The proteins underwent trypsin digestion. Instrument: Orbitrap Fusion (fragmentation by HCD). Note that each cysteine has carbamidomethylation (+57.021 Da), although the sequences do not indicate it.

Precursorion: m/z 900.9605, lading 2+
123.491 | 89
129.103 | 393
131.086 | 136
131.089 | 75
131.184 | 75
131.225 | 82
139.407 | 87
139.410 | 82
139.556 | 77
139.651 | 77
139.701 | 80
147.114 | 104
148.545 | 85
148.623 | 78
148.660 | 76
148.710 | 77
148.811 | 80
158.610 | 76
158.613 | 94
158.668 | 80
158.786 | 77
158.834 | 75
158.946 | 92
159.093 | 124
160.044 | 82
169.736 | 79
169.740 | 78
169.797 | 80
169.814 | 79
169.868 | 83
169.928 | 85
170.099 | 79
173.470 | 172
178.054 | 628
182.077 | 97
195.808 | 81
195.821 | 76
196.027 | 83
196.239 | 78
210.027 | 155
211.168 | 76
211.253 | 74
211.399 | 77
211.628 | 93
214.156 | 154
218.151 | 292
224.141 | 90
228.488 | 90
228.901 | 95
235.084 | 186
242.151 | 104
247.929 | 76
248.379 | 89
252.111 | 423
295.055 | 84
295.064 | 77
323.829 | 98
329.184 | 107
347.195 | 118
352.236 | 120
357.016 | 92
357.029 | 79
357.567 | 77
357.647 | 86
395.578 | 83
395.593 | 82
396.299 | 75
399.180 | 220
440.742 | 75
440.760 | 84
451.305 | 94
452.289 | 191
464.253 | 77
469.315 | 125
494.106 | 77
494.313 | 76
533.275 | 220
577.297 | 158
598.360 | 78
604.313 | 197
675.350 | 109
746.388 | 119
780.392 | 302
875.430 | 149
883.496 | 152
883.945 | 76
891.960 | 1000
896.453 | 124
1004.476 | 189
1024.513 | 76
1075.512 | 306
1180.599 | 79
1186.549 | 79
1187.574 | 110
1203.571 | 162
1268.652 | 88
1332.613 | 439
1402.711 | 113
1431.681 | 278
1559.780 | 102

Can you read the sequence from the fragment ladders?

The uncharged mass of the precursor at m/z 900.9605 (2+) is 1799.906 Da.

Starting from water plus a proton (19.018), the y series reads from the C-terminus:
y1 147.114: +128.096 = K
y2 218.151: +71.037 = A
y3 347.195: +129.044 = E
y4 533.275: +186.080 = W
y5 604.313: +71.038 = A
y6 675.350: +71.037 = A
y7 746.388: +71.038 = A
y8 875.430: +129.042 = E
y9 1004.476: +129.046 = E
y10 1075.512: +71.036 = A
y11 1203.571: +128.059 = Q
y12 1332.613: +129.042 = E
y13 1431.681: +99.068 = V
y14 1559.780: +128.099 = K
Whole peptide (MH+) minus the last y ion: 241.13 = a gap consistent with L/I + Q

Series: b; read from: N-terminus; start: a proton (1.007):
b2 242.151: +241.144 = a gap consistent with L/I + Q
b4 469.315: +227.164 = a gap consistent with K + V
b5 598.360: +129.045 = E
b? 1268.652: +670.292 = an unassigned stretch

From these steps alone: [241.144]KVEQAEEAAAWEAK.

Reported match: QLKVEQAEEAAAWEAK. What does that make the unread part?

Gap 241.144 -> QL (241.143)
Its calculated mass is 1799.905 Da, and the precursor gives 1799.906.

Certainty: confident
Matched peaks:
  129.103 y1-H2O
  147.114 y1
  159.093 imm W
  214.156 a2
  218.151 y2
  224.141 b2-H2O
  242.151 b2
  329.184 y3-H2O
  347.195 y3
  352.236 b3-H2O
  451.305 b4-H2O
  452.289 b4-NH3
  469.315 b4
  533.275 y4
  598.360 b5
  604.313 y5
  675.350 y6
  746.388 y7
  780.392 y14^2+
  875.430 y8
  891.960 parent-H2O^2+
  1004.476 y9
  1075.512 y10
  1180.599 b11-NH3
  1186.549 y11-NH3
  1203.571 y11
  1268.652 b12
  1332.613 y12
  1431.681 y13
  1559.780 y14